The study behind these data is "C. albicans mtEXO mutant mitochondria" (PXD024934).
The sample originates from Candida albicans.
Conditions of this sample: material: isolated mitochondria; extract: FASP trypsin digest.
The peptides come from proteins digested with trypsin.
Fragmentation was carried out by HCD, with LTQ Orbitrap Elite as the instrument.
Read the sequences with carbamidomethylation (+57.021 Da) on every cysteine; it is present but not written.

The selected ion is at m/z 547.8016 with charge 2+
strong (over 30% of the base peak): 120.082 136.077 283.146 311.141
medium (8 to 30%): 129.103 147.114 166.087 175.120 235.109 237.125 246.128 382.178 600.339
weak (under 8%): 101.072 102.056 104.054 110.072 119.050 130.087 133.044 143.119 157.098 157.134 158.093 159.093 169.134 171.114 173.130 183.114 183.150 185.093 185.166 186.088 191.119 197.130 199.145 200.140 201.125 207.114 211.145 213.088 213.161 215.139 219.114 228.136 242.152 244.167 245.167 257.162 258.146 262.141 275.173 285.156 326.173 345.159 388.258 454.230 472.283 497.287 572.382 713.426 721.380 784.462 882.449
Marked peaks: 147.114 = y1+, 275.173 = y2+, 388.258 = y3+, 600.339 = y5+, 713.426 = y6+, 784.462 = y7+, 311.141 = b2+, 382.178 = b3+, 129.103 = y1-H2O+, 130.087 = y1-NH3+, 257.162 = y2-H2O+, 258.146 = y2-NH3+, 283.146 = a2+, 183.150 = internal IP-CO, 185.093 = internal PD-CO, 191.119 = internal FA-CO, 211.145 = internal IP, 213.088 = internal PD, 219.114 = internal FA, 242.152 = internal IQ, 326.173 = internal IPD, 454.230 = internal PDIQ, 101.072 = Imm-Q, 120.082 = Imm-F, 136.077 = Imm-Y
Suggested sequence: YFAIPDIQK
Confidence: very strong
Not ruled out: n/a
Mods: none | Molecular formula: C53H79N11O14 | Precursor error: +7.2 ppm | Intensity explained: 71% | Backbone bonds with an ion: 6 of 8 | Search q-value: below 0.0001 | Protein: Chaperone ATPase (HSP104, A0A1D8PTP9) | Species: Candida albicans | Neutral mass: 1093.589 Da